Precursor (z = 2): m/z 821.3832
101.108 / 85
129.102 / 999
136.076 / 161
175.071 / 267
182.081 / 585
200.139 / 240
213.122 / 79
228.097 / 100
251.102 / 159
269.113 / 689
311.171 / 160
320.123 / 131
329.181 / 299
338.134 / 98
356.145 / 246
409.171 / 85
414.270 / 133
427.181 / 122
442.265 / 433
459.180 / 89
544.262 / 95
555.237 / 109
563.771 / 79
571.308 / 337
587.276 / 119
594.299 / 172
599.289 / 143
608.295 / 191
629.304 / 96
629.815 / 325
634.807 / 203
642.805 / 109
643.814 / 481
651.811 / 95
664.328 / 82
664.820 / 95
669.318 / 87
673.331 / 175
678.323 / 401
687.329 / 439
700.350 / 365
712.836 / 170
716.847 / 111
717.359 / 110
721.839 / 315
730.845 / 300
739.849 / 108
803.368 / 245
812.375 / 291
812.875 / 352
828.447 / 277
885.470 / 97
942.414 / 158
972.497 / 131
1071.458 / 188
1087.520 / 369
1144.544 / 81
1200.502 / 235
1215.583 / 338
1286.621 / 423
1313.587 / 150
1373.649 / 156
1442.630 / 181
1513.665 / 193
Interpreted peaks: 182.081 y1 | 269.113 y2 | 356.145 y3 | 427.181 y4 | 555.237 y6 | 942.414 y10 | 1071.458 y11 | 1200.502 y12 | 1313.587 y13 | 1442.630 y14 | 1513.665 y15 | 200.139 b2 | 329.181 b3 | 442.265 b4 | 571.308 b5 | 700.350 b6 | 828.447 b7 | 885.470 b8 | 972.497 b9 | 1087.520 b10 | 544.262 b10^2 | 1144.544 b11 | 1215.583 b12 | 608.295 b12^2 | 1286.621 b13 | 643.814 b13^2 | 1373.649 b14 | 687.329 b14^2 | 730.845 b15^2 | 251.102 y2-18 | 338.134 y3-18 | 409.171 y4-18 | 311.171 b3-18 | 563.771 b11-18^2 | 599.289 b12-18^2 | 634.807 b13-18^2 | 678.323 b14-18^2 | 721.839 b15-18^2 | 101.108 a1 | 414.270 a4 | 812.375 parent-18^2 | 812.875 parent-17^2 | 175.071 SS internal | 136.076 imm(Y)
Top candidate: KAEIEEKGSDGAASSY (confidence 0.99)
Molecular formula: C68H108N18O29; Matched intensity: 76%; Backbone bonds with an ion: 15 of 15; Species: Homo sapiens; Observed mass: 1640.752 Da; Order taken from the database: none

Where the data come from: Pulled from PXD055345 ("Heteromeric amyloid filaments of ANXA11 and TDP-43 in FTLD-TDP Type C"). Derived from Homo sapiens. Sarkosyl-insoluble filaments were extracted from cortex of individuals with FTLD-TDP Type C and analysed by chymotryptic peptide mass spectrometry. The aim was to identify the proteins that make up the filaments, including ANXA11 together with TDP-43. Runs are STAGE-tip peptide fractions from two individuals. Conditions of this sample: material: prefrontal cortex, sarkosyl-insoluble filament extract; clinical group: FTLD-TDP type C; extract: sarkosyl-insoluble, chymotrypsin digest; fraction: 1. Protease used: chymotrypsin. Fragment spectra were generated by HCD and measured on Q Exactive Plus.